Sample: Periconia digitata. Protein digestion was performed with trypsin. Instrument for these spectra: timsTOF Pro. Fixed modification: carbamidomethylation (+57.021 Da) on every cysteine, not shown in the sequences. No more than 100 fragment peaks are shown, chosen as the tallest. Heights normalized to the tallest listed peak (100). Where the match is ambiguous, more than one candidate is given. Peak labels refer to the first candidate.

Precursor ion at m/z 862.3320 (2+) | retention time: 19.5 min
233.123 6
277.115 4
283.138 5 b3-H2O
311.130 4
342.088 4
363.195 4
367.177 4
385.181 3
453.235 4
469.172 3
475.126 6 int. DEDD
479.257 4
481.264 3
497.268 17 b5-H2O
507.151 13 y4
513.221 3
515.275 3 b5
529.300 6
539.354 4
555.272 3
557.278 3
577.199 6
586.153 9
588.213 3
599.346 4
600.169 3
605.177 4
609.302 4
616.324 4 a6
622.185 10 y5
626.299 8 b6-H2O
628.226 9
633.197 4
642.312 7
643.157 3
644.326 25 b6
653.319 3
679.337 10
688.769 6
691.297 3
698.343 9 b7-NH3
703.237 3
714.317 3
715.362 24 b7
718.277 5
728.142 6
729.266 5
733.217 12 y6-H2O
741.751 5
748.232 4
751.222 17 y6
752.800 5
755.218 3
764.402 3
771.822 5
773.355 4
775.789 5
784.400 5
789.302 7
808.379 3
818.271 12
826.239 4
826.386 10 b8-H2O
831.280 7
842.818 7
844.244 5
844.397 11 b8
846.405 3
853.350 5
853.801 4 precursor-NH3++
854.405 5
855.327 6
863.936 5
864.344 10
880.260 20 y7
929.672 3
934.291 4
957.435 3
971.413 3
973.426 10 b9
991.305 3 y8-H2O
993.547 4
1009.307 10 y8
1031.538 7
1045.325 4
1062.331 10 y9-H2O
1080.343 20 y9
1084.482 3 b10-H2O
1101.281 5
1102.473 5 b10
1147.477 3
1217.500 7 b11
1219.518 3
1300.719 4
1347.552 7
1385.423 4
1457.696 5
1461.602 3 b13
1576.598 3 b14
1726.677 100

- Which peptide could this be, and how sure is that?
  AQTTLEAEEEDEDDE
Confidence: 99%

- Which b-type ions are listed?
  b5, b6, b7, b8, b9, b10, b11, b13 and b14.

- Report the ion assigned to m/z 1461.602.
  The identity of the m/z 1461.602 peak is b13: the first 13 residues (AQTTLEAEEEDED), charge 1+.

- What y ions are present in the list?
  y4, y5, y6, y7, y8 and y9.